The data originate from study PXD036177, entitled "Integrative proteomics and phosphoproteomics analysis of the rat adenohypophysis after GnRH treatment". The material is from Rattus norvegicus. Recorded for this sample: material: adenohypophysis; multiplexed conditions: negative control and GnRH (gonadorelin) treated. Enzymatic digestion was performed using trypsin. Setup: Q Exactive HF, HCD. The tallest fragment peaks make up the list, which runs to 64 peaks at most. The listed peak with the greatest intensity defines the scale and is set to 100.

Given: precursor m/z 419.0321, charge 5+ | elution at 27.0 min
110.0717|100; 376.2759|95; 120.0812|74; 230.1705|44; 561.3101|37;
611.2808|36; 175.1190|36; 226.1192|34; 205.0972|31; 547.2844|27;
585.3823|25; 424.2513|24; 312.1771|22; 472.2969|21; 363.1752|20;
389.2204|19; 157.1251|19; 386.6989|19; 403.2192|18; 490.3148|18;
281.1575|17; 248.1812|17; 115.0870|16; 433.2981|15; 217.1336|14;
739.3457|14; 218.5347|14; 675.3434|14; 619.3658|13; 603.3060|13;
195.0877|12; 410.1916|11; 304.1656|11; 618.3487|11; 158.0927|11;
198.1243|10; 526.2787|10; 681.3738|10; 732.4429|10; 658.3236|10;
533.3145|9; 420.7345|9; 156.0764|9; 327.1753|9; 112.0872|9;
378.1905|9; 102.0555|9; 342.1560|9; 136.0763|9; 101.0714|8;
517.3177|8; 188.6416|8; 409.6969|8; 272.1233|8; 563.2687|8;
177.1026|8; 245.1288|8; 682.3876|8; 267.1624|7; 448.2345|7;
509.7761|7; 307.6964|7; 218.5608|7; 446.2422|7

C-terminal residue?
K = lysine.

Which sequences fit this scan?
(+229.16)-GHHPFVNFGHLEGGK(+229.16) (very high)

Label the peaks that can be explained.
102.06 [Imm-E]; 110.07 [Imm-H]; 120.08 [Imm-F]; 188.64 [y1^2+]; 230.17 [whole tag]; 281.16 [b3^2+]; 342.16 [int(FGH)]; 376.28 [y1]; 403.22 [b5^2+]; 424.25 [b2]; 433.30 [y2]; 490.31 [y3]; 509.78 [b7^2+]; 533.31 [a3]; 561.31 [b3]; 603.31 [b9-NH3^2+]; 619.37 [y4]; 732.44 [y5]

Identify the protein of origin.
RNA binding motif protein 12B (Rbm12b, D3ZM54), residues 723 to 737 (not unique: other genes encoding it, 1).

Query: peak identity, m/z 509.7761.
m/z 509.7761 is b7^2+: the first 7 residues (GHHPFVN), charge 2+.